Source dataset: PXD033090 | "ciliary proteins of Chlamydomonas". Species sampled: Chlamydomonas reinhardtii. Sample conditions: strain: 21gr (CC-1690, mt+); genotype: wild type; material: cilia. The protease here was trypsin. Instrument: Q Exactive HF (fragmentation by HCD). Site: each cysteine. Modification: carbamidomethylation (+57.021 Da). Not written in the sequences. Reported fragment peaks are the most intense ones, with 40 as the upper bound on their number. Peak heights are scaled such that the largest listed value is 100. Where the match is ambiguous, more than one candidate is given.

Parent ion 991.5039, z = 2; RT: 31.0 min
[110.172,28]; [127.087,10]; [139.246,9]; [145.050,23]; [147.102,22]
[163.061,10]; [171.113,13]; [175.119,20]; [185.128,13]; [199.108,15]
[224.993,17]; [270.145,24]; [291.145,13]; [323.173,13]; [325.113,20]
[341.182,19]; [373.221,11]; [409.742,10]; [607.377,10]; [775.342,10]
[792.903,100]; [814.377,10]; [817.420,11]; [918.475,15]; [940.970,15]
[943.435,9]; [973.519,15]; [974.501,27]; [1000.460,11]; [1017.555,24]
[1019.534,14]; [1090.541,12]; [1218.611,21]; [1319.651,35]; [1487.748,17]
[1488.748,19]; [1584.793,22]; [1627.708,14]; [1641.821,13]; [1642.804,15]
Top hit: TPAAGPPATGAATTSGGTAAPTR, almost certain, 99%
Mods: none
Precursor error: +3.4 ppm
Matched intensity: 54%
Cleavages seen: 13 of 22
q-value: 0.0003
Protein: Flagellar associated protein (CHLRE_03g144887v5, A0A2K3DV63)
Protein positions: 2231-2253
Observed mass: 1980.993 Da
Ion assignments:
171.113	a2
175.119	y1
199.108	b2
270.145	b3
323.173	b4-18
341.182	b4
373.221	y3
792.903	y18^2
817.420	y9
918.475	y10
940.970	y22^2
1090.541	y12
1218.611	y14
1319.651	y15
1487.748	y17
1488.748	y17 13C
1584.793	y18
1641.821	y19